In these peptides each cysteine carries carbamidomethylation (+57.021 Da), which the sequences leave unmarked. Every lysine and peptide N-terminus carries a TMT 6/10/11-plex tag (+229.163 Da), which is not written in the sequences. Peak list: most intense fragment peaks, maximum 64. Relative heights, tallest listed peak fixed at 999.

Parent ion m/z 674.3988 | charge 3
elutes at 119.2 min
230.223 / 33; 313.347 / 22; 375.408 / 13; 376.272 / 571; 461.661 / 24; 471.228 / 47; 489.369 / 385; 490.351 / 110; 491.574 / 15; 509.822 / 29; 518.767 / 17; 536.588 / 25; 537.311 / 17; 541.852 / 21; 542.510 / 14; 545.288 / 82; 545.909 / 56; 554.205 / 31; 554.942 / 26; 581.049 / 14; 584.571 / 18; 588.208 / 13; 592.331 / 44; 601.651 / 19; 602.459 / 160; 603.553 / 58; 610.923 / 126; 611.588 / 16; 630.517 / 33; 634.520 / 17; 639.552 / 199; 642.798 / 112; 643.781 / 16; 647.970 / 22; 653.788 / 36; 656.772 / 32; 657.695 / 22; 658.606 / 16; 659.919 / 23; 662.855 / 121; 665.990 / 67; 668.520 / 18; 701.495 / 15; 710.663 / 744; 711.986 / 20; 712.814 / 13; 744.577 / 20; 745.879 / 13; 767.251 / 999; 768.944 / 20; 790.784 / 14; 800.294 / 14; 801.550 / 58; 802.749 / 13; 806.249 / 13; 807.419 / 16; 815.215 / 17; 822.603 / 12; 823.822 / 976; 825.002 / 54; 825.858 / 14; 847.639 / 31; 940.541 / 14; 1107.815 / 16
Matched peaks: 376.27 -> y1+ +K | 489.37 -> y2+ +L | 602.46 -> y3+ +L | 801.55 -> y6+ +GAA | 592.33 -> b4+ | 807.42 -> b6+ +SQ
Best match: SFGASQQTALGAALLK
Reliability: strong
Mass error: +1.1 ppm
Bonds covered: 6 of 15
Protein's organism: Paratrimastix pyriformis
Specificity: one end was not made by the enzyme

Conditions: The sample under study is from Paratrimastix pyriformis. Conditions of this sample: material: cells; tmt channels: differential centrifugation subcellular fractions (LOPIT). Peptides were produced with trypsin as the protease. Fragmentation: CID; instrument: Orbitrap Fusion.